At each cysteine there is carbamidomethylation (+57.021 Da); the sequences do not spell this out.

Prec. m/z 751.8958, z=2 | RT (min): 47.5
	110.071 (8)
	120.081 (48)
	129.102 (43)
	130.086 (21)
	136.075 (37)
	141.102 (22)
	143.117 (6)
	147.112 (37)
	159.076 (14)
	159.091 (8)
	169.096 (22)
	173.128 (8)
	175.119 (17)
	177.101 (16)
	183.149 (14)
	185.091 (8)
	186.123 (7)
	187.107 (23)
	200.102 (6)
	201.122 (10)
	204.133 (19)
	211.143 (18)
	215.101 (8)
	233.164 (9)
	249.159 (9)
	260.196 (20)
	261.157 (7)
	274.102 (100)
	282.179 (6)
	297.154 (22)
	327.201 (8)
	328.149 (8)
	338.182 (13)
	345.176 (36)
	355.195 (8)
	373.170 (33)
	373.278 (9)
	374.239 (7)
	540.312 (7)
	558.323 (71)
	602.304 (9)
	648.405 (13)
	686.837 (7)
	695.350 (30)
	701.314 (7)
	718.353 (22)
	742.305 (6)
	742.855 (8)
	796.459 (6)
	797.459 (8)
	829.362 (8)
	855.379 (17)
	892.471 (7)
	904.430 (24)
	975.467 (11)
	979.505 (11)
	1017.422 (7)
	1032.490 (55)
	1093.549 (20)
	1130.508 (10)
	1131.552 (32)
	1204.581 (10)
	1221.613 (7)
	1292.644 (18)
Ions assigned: 147.112 y(1), 260.196 y(2), 373.278 y(3), 648.405 y(5), 892.471 y(7), 979.505 y(8), 1093.549 y(9), 1221.613 y(10), 1292.644 y(11), 695.350 y(12)^2, 211.143 b(2), 282.179 b(3), 855.379 b(8), 1130.508 b(10), 129.102 y(1)-18, 130.086 y(1)-17, 1204.581 y(10)-17, 602.304 y(10)-18^2, 686.837 y(12)-17^2, 183.149 a(2), 297.154 internal PAQ, 120.081 F immonium
Rank 1: IPAQNSEDFQLLK
Assignment confidence: secure, 99%
Chemical formula: C67H107N17O22 | Error: -0.4 ppm | Explained intensity: 35% | Backbone bonds with an ion: 10 of 12 | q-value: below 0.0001 | Source protein: Prolyl 4-hydroxylase alpha subunit (PTTT1_LOCUS35464, A0A8J9SBU9) | Organism: Phaeodactylum tricornutum | Order not shown by the fragments: E7-D8, F9-Q10
Probably co-isolated: TGDVVGAWCPSGIGK, 2+, precursor 752.37. Ions: 159.076 b(2), 204.133 y(2), 274.102 b(3), 373.170 b(4), 374.239 y(4), 558.323 y(6), 718.353 y(7), 904.430 y(8), 975.467 y(9), 1032.490 y(10), 1131.552 y(11)

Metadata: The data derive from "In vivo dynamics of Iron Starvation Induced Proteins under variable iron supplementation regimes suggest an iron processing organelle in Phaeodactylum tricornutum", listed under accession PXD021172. Species of origin: Phaeodactylum tricornutum. Digest: trypsin. Spectra from Q Exactive Plus.